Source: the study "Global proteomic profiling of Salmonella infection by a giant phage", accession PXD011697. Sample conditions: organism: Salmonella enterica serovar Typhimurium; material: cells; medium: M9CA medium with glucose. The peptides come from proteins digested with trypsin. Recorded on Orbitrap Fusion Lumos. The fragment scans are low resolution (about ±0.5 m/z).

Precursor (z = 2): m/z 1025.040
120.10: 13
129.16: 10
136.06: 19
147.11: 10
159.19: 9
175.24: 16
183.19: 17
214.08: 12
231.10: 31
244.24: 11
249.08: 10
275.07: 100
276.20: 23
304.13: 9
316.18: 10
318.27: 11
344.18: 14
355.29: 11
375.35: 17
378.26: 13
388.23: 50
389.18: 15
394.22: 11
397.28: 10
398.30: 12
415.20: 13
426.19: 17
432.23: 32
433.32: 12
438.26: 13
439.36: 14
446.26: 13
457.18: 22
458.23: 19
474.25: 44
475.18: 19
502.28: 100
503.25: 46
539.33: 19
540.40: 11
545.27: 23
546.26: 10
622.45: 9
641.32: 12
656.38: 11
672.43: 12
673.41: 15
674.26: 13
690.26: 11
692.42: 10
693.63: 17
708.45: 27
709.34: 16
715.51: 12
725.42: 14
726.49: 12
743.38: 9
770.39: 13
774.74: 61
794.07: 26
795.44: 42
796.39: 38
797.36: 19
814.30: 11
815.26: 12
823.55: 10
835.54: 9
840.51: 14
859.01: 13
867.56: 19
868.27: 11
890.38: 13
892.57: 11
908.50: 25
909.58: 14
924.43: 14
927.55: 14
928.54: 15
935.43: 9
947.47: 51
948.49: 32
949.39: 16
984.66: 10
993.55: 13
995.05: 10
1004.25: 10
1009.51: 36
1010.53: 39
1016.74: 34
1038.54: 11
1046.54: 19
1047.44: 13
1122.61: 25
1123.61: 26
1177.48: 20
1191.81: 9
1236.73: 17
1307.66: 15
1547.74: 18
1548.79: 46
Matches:
1. [+42.0106]-TMLNPGSALLTLSYLGAER (strong, 90%)
Modifications: acetylation on the N-terminus; Chemical formula: C90H149N23O29S; Calculated monoisotopic mass: 2048.0612 Da; Share of listed intensity explained: 42%; Residues whose order the peaks leave open: T1-M2, P5-G6
Peak identities: 175.24 -> y1, 304.13 -> y2, 375.35 -> y3, 432.23 -> y4, 545.27 -> y5, 708.45 -> y6, 795.44 -> y7, 908.50 -> y8, 1009.51 -> y9, 1122.61 -> y10, 1547.74 -> y15, 774.74 -> y15^2, 275.07 -> b2, 388.23 -> b3, 502.28 -> b4, 656.38 -> b6, 743.38 -> b7, 814.30 -> b8, 927.55 -> b9, 415.20 -> y4-17, 725.42 -> b7-18, 1123.61 -> b11-18, 1236.73 -> b12-18, 474.25 -> a4, 136.06 -> imm Y, 389.18 -> b3 iso1, 433.32 -> y4 iso1, 546.26 -> y5 iso1, 709.34 -> y6 iso1, 909.58 -> y8 iso1